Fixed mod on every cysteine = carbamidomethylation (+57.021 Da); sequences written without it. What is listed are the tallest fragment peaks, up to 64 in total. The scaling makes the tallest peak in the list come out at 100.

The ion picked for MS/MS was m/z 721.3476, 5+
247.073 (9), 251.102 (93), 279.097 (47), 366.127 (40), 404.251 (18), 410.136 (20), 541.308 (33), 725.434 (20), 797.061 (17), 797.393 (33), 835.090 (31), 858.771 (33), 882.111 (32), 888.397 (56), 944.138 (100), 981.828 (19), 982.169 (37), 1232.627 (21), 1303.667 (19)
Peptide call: YSYDMLGEAALTEHDAQKYLASYEQAIHSIGK, probability 0.90
PTMs: none | Elemental formula: C160H240N40O53S | Calculated monoisotopic mass: 3601.7035 Da | Intensity explained: 82% | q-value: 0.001 | Protein: Bifunctional protein PutA (putA, Q88D80) | Position in protein: 280-311 | Organism: Pseudomonas putida | Residues the ladder does not order: Y1-S2, Y3-M5, G7-E8, A9-L11, T12-L20, S22-Q25, A26-I27, S29-K32
Identified fragments: 247.073 -> DM internal | 251.102 -> b2 | 279.097 -> YD internal | 366.127 -> SYD internal | 404.251 -> y4 | 410.136 -> YDM internal | 541.308 -> y5 | 725.434 -> y7 | 797.061 -> y21^3 | 797.393 -> y21^3 13C | 882.111 -> y24^3 | 944.138 -> y26^3 | 981.828 -> y27^3 | 982.169 -> y27^3 13C | 1232.627 -> y11 | 1303.667 -> y12

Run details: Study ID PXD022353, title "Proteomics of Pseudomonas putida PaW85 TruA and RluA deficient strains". Sample from Pseudomonas putida KT2440. Sample details: strain: PaW85 (KT2440 isogenic); material: whole cells; genotype: truA deletion; medium: M9 glucose + casamino acids; time: mid-log phase. Protease: trypsin. Acquisition was done on LTQ Orbitrap XL.